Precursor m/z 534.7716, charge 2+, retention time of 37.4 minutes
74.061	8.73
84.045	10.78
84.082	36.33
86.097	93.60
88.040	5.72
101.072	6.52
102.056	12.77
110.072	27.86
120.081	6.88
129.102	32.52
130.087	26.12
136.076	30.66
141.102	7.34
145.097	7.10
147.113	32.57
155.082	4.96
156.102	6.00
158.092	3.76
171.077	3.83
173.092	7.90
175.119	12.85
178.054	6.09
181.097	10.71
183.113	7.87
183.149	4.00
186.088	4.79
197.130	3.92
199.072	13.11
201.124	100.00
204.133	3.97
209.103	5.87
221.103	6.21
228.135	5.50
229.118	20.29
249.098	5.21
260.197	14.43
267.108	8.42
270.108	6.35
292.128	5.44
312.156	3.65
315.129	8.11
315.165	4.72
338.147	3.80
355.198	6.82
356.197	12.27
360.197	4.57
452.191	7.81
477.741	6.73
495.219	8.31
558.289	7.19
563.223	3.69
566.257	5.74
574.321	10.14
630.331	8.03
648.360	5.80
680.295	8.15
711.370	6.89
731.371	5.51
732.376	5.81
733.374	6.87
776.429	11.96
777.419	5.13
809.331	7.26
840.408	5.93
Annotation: 84.045 E-H2O immonium; 84.082 K-NH3 immonium; 86.097 L/I immonium; 88.040 a1+; 102.056 E immonium; 110.072 H immonium; 129.102 y1-H2O+; 130.087 y1-NH3+; 147.113 y1+; 158.092 internal AN-CO; 186.088 internal AN; 201.124 a2+; 209.103 internal HA; 229.118 b2+; 249.098 internal EH-H2O; 260.197 y2+; 267.108 internal EH; 315.129 internal ANE; 338.147 internal EHA; 356.197 y6++; 452.191 internal EHAN; 495.219 b4+; 566.257 b5+; 574.321 y5+; 680.295 b6+; 711.370 y6+; 809.331 b7+; 840.408 y7+
Leading candidate: DIEHANELK (confident)
Modifications: none
Formula: C45H73N13O17
Theoretical neutral mass: 1067.5247 Da
Error: +3.7 ppm
Backbone bonds with an ion: 7 of 8
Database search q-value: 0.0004
Protein's organism: Mycolicibacterium smegmatis
Observed mass: 1067.529 Da
Stretches of unproven order: D1-I2

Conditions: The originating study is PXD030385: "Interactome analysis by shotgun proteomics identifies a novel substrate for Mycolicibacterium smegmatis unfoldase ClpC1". The sample material stems from Mycolicibacterium smegmatis MC2 155. Sample conditions: strain: MC2155; treatment: anti-FLAG co-immunoprecipitation. The protein sample was treated with trypsin for digestion. Source instrument: Q Exactive.